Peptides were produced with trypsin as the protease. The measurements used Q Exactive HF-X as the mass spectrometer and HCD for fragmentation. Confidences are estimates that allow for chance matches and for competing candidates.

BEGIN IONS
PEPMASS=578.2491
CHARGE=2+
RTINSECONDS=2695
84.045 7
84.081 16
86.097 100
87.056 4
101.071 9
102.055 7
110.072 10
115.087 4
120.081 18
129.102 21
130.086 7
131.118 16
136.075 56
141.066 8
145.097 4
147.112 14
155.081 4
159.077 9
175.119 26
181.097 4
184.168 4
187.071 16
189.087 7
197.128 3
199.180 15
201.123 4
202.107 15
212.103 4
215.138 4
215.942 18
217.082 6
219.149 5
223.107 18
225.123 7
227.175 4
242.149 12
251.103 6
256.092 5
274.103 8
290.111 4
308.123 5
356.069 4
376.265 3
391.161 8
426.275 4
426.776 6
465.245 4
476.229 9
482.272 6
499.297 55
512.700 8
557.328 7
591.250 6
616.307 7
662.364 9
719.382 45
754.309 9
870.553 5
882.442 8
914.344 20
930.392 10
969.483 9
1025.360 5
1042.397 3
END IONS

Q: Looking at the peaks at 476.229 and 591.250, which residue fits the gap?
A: gap=115.021; residue=aspartate (D); residue mass=115.027

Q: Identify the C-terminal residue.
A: Arginine, written R.

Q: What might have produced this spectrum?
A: IQC(+57.02)YDWDR - very strong

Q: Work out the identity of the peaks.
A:
- imm(Q-NH3), 84.045
- imm(L/I), 86.097
- imm(Q), 101.071
- imm(Y), 136.075
- y1, 175.119
- b2-NH3, 225.123
- b2, 242.149
- y3, 476.229
- y7-H2O^2, 512.700
- y4, 591.250
- y5, 754.309
- y6, 914.344
- y7, 1042.397

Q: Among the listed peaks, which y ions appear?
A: y1, y3, y4, y5, y6 and y7.